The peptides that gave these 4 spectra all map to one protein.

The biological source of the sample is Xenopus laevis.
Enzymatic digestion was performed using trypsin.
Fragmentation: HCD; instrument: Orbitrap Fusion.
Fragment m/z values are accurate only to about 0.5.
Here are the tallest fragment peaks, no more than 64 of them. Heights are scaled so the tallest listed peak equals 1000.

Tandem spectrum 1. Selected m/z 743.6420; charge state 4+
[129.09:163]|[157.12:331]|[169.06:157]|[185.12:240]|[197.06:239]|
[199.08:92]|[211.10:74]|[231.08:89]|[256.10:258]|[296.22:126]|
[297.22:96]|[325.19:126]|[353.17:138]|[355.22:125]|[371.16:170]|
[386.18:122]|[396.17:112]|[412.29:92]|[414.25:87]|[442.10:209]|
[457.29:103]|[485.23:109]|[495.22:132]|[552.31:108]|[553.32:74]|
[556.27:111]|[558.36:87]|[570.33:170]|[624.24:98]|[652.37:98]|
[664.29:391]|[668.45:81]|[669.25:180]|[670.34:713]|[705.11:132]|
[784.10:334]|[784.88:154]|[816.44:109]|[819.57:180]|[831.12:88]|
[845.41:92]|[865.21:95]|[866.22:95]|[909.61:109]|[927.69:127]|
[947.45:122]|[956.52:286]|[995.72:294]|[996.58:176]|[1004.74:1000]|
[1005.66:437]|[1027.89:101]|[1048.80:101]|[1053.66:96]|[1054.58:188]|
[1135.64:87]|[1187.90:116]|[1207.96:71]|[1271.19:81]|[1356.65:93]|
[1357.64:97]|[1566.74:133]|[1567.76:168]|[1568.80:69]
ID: AIAVSAGVPVVPGTDAPISCLTEAKEFSNK [secure]
Marked peaks: 129.09 = y1-18, 157.12 = a2, 185.12 = b2, 256.10 = b3, 355.22 = b4, 412.29 = y7^2+, 414.25 = a5, 442.10 = b5, 485.23 = a6, 495.22 = y4, 552.31 = b7-18, 570.33 = b7, 624.24 = y5, 664.29 = y19-18^3+ or y19-17^3+, 669.25 = b8, 670.34 = y19^3+, 784.10 = y14^2+, 819.57 = y15^2+, 927.69 = y17^2+, 1004.74 = y19^2+, 1356.65 = y12, 1357.64 = y12 13C, 1566.74 = y14

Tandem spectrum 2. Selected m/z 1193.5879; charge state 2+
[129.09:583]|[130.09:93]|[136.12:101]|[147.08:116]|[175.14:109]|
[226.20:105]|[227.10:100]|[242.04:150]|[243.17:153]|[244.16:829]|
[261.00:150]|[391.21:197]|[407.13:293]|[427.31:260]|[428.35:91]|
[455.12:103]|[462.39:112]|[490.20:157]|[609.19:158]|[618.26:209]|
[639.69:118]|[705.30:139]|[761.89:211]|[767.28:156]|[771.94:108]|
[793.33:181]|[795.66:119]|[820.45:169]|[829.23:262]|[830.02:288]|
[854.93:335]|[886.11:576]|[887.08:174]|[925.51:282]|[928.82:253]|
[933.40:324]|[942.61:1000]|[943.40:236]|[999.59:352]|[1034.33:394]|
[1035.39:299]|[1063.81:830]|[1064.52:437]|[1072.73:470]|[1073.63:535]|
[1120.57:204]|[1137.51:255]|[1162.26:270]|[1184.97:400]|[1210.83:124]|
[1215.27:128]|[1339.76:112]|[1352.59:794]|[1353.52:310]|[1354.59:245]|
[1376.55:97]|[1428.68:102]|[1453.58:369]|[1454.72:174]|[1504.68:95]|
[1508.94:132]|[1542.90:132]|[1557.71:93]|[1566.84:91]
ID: LKGKYDDITPEDIMSAAMYPK [secure]
Marked peaks: 129.09 = y1-18, 136.12 = Imm-Y, 147.08 = y1, 242.04 = b2, 244.16 = y2, 407.13 = y3, 427.31 = b4, 428.35 = b4 13C, 609.19 = y5, 705.30 = b6, 767.28 = y7, 820.45 = b7, 933.40 = b8, 1034.33 = b9, 1035.39 = b9 13C, 1072.73 = y19^2+, 1120.57 = b20^2+, 1137.51 = y20^2+, 1184.97 = p-18^2+, 1352.59 = y12, 1353.52 = y12 13C, 1453.58 = y13, 1454.72 = y13 13C

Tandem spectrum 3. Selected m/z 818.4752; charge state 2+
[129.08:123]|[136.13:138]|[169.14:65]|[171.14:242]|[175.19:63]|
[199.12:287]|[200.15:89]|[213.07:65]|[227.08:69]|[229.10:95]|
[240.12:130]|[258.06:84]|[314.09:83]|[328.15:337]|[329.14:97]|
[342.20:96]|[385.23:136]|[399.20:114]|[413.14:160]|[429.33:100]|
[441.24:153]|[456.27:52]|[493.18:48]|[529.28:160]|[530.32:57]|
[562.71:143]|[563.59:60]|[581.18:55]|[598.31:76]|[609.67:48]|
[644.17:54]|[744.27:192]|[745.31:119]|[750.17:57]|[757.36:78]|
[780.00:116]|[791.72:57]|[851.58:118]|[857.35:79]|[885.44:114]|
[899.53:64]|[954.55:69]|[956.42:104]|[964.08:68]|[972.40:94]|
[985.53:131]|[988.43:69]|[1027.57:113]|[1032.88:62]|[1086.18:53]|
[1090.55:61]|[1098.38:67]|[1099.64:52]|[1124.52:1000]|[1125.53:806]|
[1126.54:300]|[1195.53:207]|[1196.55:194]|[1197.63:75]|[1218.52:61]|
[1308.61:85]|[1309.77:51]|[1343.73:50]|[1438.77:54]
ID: VVEIAPAAQLDLQLR [secure]
Marked peaks: 171.14 = a2, 175.19 = y1, 199.12 = b2, 328.15 = b3, 399.20 = y3-17, 413.14 = a4, 441.24 = b4, 529.28 = y4, 530.32 = y4 13C, 562.71 = y10^2+, 581.18 = a6, 598.31 = y11^2+, 644.17 = y5, 757.36 = y6, 885.44 = y7, 956.42 = y8, 1027.57 = y9, 1090.55 = b11-17, 1124.52 = y10, 1125.53 = y10 13C, 1195.53 = y11, 1196.55 = y11 13C, 1308.61 = y12, 1309.77 = y12 13C

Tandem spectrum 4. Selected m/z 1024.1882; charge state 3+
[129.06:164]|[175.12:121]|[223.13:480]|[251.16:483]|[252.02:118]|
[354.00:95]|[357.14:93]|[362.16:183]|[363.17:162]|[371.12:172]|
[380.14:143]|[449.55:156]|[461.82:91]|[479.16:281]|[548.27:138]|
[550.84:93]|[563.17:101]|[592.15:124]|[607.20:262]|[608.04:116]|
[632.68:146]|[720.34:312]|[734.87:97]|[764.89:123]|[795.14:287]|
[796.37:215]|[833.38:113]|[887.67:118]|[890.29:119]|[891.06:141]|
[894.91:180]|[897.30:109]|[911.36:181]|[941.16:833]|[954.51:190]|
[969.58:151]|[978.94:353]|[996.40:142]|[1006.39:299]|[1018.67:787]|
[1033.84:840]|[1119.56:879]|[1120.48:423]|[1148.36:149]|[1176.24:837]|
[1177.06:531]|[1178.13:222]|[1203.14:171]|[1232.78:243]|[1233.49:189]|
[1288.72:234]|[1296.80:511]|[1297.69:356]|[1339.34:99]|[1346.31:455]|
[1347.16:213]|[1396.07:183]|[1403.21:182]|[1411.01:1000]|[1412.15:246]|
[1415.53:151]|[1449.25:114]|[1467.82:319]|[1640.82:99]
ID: HIEVQILGDKYGNVVHLYERDCSVQR [secure]
Marked peaks: 175.12 = y1, 223.13 = a2, 251.16 = b2, 362.16 = b3-18, 380.14 = b3, 479.16 = b4, 592.15 = y5, 607.20 = b5, 608.04 = b5 13C, 720.34 = b6, 734.87 = b13^2+, 833.38 = b7 or b15^2+, 890.29 = b8, 941.16 = y24^3+, 969.58 = y16^2+, 978.94 = y25^3+, 1033.84 = y17^2+, 1119.56 = y19^2+, 1176.24 = y20^2+, 1232.78 = y21^2+, 1296.80 = y22^2+ or b11, 1346.31 = y23^2+, 1411.01 = y24^2+

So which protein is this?
Pyruvate carboxylase (pc.L, A0A974D4L2).

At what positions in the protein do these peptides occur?
AIAVSAGVPVVPGTDAPISCLTEAKEFSNK (157-186), HIEVQILGDKYGNVVHLYERDCSVQR (244-269), VVEIAPAAQLDLQLR (274-288), LKGKYDDITPEDIMSAAMYPK (994-1014).

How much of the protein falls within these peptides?
Out of 1177 residues, 92; that is 8%.